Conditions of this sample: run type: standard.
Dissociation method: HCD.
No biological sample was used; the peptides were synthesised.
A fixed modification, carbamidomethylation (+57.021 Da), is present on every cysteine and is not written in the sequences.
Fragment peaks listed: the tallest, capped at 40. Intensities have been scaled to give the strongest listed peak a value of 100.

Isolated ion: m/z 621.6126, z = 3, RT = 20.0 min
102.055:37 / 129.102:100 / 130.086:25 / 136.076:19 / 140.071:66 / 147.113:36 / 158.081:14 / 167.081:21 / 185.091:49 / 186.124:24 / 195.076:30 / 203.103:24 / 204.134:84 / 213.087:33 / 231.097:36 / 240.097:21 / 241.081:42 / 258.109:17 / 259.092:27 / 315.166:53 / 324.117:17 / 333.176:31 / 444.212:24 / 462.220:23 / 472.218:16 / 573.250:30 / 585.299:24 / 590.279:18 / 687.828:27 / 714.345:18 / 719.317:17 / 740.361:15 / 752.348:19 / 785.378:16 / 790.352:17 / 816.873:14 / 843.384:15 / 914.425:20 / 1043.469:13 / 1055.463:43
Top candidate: ETEELRAEDAEQEEGK
Posterior probability: 0.99
PTMs: none
Intensity explained: 71%
Cleavages seen: 10 of 15
Measured neutral mass: 1861.816 Da
Residues the ladder does not order: E1-T2, L5-D9
What each peak is:
102.055: a1
129.102: y1-H2O
130.086: y1-NH3
147.113: y1
186.124: y2-H2O
203.103: a2
204.134: y2
213.087: b2-H2O
231.097: b2
240.097: EQ-H2O internal
241.081: EE-H2O internal
258.109: EQ internal
259.092: EE internal
315.166: y3-H2O
333.176: y3
444.212: y4-H2O
462.220: y4
573.250: y5-NH3
590.279: y5
687.828: y12^2
719.317: y6
740.361: b6-H2O
752.348: y13^2
790.352: y7
816.873: y14^2
1055.463: b9-H2O